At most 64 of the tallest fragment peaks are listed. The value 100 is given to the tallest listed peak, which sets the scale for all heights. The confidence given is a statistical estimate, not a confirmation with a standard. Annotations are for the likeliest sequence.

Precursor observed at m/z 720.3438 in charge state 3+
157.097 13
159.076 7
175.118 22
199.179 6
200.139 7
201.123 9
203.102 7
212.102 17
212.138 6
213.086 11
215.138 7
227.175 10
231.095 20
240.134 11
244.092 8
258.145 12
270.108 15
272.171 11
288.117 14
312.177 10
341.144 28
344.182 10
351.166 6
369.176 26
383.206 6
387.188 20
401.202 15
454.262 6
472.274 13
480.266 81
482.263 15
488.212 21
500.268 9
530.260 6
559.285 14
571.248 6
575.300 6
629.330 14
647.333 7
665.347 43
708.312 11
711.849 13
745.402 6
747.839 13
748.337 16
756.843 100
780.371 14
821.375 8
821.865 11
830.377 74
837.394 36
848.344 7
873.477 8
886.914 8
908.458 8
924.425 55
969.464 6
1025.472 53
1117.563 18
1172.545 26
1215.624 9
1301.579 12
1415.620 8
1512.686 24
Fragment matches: 175.118 y_1 +R, 312.177 y_2 +H, 480.266 y_4 +PA, 665.347 y_6 +GQ, 780.371 y_7 +N[Deamidated], 837.394 y_8 +G, 924.425 y_9 +S, 1025.472 y_10 +T, 1172.545 y_11 +F, 1301.579 y_12 +E, 1415.620 y_13 +N, 708.312 y_13++, 1512.686 y_14 +P, 756.843 y_14++, 830.377 y_15++ +F, 886.914 y_16++ +I, 157.097 b_2 +VG, 258.145 b_3 +T, 387.188 b_4 +E, 500.268 b_5 +I, 647.333 b_6 +F, 747.839 y_14-H2O++, 748.337 y_14-NH3++, 821.375 y_15-H2O++, 821.865 y_15-NH3++, 240.134 b_3-H2O, 369.176 b_4-H2O, 482.263 b_5-H2O, 629.330 b_6-H2O, 969.464 b_9-H2O, 472.274 a_5, 159.076 internal GT, 203.102 internal TE-CO, 212.102 internal PN, 213.086 internal TE-H2O, 231.095 internal TE, 244.092 internal NE, 270.108 internal GTE-H2O, 288.117 internal GTE, 341.144 internal PNE, 344.182 internal TEI, 401.202 internal GTEI, 488.212 internal FPNE
Candidate sequences:
  VGTEIFPNEFTSGN[Deamidated]GQPAHR (0.99)
Precursor error: +0.8 ppm | Share of listed intensity explained: 84% | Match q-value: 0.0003 | Protein match: Beta-ureidopropionase (100114526, A0A7M7G229) | Precursor neutral mass: 2158.010 Da

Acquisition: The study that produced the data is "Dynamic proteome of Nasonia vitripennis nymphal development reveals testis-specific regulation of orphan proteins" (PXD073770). Species of origin: Nasonia vitripennis. Peptides were generated by digestion with trypsin. The mass spectrometer was Q Exactive HF.